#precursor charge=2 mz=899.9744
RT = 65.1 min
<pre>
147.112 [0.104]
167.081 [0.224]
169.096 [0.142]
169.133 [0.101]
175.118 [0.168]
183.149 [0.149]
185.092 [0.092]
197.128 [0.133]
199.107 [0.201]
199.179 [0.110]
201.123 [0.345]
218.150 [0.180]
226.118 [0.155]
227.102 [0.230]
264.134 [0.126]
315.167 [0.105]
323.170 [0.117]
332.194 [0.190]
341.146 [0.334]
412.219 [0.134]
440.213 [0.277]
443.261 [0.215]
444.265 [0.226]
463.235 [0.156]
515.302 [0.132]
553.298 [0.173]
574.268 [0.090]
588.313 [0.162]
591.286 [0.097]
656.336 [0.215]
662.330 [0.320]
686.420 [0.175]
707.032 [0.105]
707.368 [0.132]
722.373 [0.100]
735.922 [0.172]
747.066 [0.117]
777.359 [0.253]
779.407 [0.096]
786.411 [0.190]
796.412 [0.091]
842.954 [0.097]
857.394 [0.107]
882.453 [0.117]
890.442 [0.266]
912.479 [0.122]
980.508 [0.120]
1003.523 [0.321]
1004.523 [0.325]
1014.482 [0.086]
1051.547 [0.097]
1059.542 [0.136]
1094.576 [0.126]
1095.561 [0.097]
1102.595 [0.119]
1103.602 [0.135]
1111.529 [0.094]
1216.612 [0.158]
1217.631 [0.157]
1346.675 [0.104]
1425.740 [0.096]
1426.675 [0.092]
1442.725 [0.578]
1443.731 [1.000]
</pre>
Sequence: DLKPENVLLDAQMNAK
Match confidence: almost certain
Could also be: none
Elemental formula: C77H131N21O26S | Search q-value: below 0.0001 | Source protein: 5'-AMP-activated protein kinase catalytic subunit alpha-2 (Prkaa2, Q8BRK8) | Location: 139-154 | Species: Mus musculus | Order taken from the database: D1-K3, P4-E5
What each peak is: 147.112 is y1, 201.123 is a2, 218.150 is y2, 315.167 is y3-17, 332.194 is y3, 341.146 is PEN internal, 440.213 is PENV internal, 463.235 is y4, 553.298 is PENVL internal, 574.268 is y5-17, 591.286 is y5, 662.330 is y6, 777.359 is y7, 779.407 is b7-17, 796.412 is b7, 890.442 is y8, 1003.523 is y9, 1004.523 is y9 iso1, 1102.595 is y10, 1103.602 is y10 iso1, 1216.612 is y11, 1442.725 is y13, 1443.731 is y13 iso1

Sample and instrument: Material from Mus musculus was analysed. Recorded for this sample: strain: C57; material: sensorimotor cortex homogenate; treatment: alpha-synuclein preformed fibrils; time: 3 months post-injection; extract: phosphopeptide enrichment (PolyMAC). The protease here was trypsin. Instrument and fragmentation method: Orbitrap Fusion Lumos, HCD.